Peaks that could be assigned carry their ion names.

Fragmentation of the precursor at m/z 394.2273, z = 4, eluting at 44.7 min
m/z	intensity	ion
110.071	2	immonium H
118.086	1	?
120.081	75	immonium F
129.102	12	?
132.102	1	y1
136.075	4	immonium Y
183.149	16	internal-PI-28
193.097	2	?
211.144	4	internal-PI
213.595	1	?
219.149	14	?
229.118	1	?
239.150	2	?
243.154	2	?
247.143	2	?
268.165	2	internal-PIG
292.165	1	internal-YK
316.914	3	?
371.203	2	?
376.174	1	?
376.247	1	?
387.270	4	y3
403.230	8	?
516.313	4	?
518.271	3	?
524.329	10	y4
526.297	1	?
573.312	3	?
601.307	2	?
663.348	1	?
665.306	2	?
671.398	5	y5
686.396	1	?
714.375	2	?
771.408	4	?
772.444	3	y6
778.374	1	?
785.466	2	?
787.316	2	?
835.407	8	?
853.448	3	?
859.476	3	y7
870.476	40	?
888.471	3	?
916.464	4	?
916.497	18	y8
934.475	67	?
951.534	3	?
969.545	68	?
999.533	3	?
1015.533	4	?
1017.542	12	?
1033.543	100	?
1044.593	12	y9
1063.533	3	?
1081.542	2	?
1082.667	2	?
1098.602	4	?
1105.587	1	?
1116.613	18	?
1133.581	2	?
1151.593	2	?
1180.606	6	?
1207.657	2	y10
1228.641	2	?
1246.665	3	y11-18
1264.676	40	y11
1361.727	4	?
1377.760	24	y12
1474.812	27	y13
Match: VPIGYKGSTFHRVI
Probability: 99%
Molecular formula: C74H116N20O18; Precursor error: +1.6 ppm; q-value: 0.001; Taxon: Homo sapiens; Precursor neutral mass: 1572.880 Da
Likely interfering peptide: FVRDM[Oxidation]IREV (3+, m/z 394.21): 118.086 is y1; 247.143 is b2; 403.230 is y3; 516.313 is y4; 518.271 is b4; 663.348 is y5; 665.306 is b5; 778.374 is y6; 934.475 is y7; 1033.543 is y8; 1063.533 is b8

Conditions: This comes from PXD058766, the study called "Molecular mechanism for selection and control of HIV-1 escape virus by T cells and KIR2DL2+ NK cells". Species listed for the study: Homo sapiens and Human immunodeficiency virus 1. Experimental condition: strain: CD4.221-C*12:02; material: B lymphoblastoid cells; treatment: HIV-1 NL4-3 infection; genotype: virus wild type; time: 3 days post infection; extract: HLA class I peptides (W6/32 immunoprecipitation); fraction: odd fraction pool. Keep in mind that nobody digested this sample with a protease before measuring it. Mass spectrometer: Q Exactive HF.